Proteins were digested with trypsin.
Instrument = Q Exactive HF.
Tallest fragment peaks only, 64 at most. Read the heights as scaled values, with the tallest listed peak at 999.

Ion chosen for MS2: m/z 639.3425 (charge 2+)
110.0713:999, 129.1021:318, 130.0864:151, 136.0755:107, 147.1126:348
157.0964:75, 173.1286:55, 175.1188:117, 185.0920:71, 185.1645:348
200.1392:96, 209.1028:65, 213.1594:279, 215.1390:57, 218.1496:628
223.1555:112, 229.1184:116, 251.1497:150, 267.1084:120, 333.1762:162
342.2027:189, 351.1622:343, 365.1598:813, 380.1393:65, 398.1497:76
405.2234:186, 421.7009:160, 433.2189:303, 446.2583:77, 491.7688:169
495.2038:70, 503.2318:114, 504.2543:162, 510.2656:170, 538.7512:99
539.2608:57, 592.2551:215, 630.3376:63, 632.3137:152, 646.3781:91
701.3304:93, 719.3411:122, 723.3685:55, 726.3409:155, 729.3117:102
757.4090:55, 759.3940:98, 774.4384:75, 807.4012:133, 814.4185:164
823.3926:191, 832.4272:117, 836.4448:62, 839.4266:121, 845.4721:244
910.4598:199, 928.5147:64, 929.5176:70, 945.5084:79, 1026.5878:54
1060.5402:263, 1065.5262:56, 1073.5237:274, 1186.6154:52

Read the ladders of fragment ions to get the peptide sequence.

The precursor at m/z 639.3425 with charge 2+ has a neutral mass of 1276.670 Da.

The y series goes from the C-terminus, and its starting value is water plus a proton (19.018):
y1 147.1126: +128.0948 = K
y2 218.1496: +71.0370 = A
y3 333.1762: +115.0266 = D
y4 446.2583: +113.0821 = L/I
y6 646.3781: +200.1198 = maybe L/I + S, or T + V; order not shown
y7 774.4384: +128.0603 = Q
y8 845.4721: +71.0337 = A
Last y -> MH+ (whole peptide): 432.21 = residues left unassigned

Start at 1.007 (a proton) and follow the b series from the N-terminus:
b? 433.2189: +432.2116 = residues left unassigned
b? 504.2543: +71.0354 = A
b? 632.3137: +128.0594 = Q
b? 719.3411: +87.0274 = S
b? 832.4272: +113.0861 = L/I
b? 945.5084: +113.0812 = L/I
b? 1060.5402: +115.0318 = D
Mass difference, last b ion to MH+ minus H2O: 199.13 = maybe A + K; order not shown

Sequence with mass gaps: [432.2116 Da]AQSLLDAK. L is written for L/I.

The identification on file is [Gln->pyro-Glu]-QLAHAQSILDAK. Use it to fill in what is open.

[Gln->pyro-Glu]-QLAH weighs 432.212, for the gap of 432.2116.
The peptide's calculated mass is 1276.678 Da.

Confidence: 0.90
Peak assignments: 110.0713 -> imm(H) | 129.1021 -> y1-H2O | 130.0864 -> y1-NH3 | 147.1126 -> y1 | 200.1392 -> y2-H2O | 209.1028 -> int AH | 218.1496 -> y2 | 229.1184 -> int LD | 333.1762 -> y3 | 342.2027 -> int ILD | 405.2234 -> a4 | 433.2189 -> b4 | 446.2583 -> y4 | 491.7688 -> y9^2 | 504.2543 -> b5 | 630.3376 -> prec-H2O^2 | 632.3137 -> b6 | 646.3781 -> y6 | 701.3304 -> b7-H2O | 719.3411 -> b7 | 757.4090 -> y7-NH3 | 774.4384 -> y7 | 814.4185 -> b8-H2O | 832.4272 -> b8 | 845.4721 -> y8 | 945.5084 -> b9 | 1060.5402 -> b10
Further peaks fit a co-eluting peptide: HEMPPHIYAITDTAYR/3 at m/z 638.98, with 175.1188 -> y1 | 267.1084 -> b2 | 398.1497 -> b3 | 495.2038 -> b4 | 510.2656 -> y4 | 592.2551 -> b5 | 726.3409 -> y6 | 729.3117 -> b6 | 839.4266 -> y7 | 910.4598 -> y8 | 1073.5237 -> y9 | 1186.6154 -> y10